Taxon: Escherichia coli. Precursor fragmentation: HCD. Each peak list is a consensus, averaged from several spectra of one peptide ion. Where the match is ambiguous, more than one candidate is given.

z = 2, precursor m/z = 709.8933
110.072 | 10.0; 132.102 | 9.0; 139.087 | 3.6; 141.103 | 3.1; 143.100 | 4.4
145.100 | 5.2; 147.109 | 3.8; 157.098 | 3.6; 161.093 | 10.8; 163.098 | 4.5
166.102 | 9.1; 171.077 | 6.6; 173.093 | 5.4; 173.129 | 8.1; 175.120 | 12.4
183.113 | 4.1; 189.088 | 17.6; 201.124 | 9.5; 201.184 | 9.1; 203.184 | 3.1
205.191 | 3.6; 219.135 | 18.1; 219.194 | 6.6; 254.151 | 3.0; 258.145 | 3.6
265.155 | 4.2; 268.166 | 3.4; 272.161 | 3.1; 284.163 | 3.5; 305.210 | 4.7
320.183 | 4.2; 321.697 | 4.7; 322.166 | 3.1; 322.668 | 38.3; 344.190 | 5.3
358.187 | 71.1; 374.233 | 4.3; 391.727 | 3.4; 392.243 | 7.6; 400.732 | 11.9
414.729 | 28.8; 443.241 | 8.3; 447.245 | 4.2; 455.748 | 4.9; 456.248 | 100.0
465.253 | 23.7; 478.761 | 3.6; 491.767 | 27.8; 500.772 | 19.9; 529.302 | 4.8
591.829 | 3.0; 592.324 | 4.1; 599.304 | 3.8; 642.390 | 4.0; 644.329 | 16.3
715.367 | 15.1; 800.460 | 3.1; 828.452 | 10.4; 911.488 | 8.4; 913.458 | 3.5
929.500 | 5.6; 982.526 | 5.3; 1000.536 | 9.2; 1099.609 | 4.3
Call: (+304.21)-SHDALTAVTSL, probability 0.99
Modifications: an iTRAQ 8-plex tag on the N-terminus; Chemical formula: C54[13C]7H103N16[15N]O21; Calculated monoisotopic mass: 1417.7720 Da; Organism: Escherichia coli
Ion assignments:
456.248	b_6-H2O^2
414.729	b_5^2
491.767	b_7-H2O^2
465.253	b_6^2
500.772	b_7^2
219.135	y_2
189.088	internal TS
644.329	b_3
715.367	b_4
161.093	internal TS-CO
828.452	b_5
110.072	H immonium
201.124	y_2-H2O
1000.536	b_7
132.102	y_1
911.488	b_6-H2O
392.243	b_1
171.077	internal TS-H2O
929.500	b_6
173.093	internal TA
982.526	b_7-H2O
145.100	internal TA-CO
529.302	b_2
305.210	whole tag
1099.609	b_8
320.183	y_3
592.324	b_9-H2O^2 isotope
272.161	internal TAV
800.460	a_5
591.829	b_9-H2O^2
254.151	internal TAV-H2O